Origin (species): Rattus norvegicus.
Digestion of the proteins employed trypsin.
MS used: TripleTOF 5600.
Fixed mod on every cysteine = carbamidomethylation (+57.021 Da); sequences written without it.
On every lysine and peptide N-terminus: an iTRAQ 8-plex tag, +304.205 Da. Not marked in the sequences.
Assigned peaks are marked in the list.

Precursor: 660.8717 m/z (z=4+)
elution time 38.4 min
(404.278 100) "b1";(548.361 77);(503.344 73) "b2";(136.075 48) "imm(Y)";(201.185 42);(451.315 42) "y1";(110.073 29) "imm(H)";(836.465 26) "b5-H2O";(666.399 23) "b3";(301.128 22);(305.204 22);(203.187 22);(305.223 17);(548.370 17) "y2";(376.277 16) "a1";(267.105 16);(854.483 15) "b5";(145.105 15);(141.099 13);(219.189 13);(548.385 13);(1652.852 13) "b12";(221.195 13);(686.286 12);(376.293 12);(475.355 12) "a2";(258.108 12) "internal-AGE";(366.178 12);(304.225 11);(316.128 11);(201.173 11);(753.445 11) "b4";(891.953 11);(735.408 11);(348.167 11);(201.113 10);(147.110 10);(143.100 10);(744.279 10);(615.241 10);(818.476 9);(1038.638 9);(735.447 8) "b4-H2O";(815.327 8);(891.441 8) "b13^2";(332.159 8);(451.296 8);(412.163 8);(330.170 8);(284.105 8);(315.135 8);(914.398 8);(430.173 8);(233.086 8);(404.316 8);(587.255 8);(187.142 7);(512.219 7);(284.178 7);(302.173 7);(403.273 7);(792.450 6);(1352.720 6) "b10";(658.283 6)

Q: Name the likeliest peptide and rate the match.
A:
1) VVYSTLAGEQYHEVLVPK (confidence 99%)